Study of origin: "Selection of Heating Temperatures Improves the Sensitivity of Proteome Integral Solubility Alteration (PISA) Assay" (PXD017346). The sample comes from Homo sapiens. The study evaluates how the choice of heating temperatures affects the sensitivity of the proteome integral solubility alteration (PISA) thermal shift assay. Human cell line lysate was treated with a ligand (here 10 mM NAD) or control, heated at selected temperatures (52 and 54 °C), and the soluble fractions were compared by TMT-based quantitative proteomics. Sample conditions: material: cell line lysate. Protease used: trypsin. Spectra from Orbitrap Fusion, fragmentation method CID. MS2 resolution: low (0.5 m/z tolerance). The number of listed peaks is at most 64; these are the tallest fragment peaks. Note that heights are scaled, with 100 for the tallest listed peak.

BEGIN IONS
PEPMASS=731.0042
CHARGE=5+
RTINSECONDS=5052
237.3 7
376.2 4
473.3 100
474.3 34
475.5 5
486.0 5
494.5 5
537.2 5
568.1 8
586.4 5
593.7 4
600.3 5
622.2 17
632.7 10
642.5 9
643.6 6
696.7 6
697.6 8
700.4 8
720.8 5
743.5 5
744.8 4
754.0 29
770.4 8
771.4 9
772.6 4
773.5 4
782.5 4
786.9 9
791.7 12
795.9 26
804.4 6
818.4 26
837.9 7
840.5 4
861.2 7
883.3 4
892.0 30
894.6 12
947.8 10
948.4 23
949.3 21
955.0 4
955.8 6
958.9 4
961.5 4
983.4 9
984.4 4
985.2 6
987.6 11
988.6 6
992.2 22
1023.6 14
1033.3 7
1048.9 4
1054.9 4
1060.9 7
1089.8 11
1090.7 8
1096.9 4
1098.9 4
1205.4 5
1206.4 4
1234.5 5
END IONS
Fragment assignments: y1+ +K(tmt) 376.2; y2+ +P 473.3; y3+ +L 586.4; y4+ +N 700.4; y5+ +A 771.4; b4+ 642.5; b5+ +T 743.5; b7+ +DE 987.6; b14++ 948.4; b6-H2O+ 840.5; y2+ iso1 474.3; y5+ iso1 772.6; b7+ iso1 988.6
Leading candidate: (tmt)-LEGLTDEFEELEFLSTINVGLTSIANLPK(tmt), probability 0.90
Mods: a TMT 6/10/11-plex tag on the N-terminus and a TMT 6/10/11-plex tag on K29
Elemental formula: C160[13C]8H270N34[15N]2O53
Calculated monoisotopic mass: 3649.9748 Da
Precursor mass error: +2.7 ppm
Intensity explained: 33%
Backbone bonds with an ion: 9 of 28
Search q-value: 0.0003
Species: Homo sapiens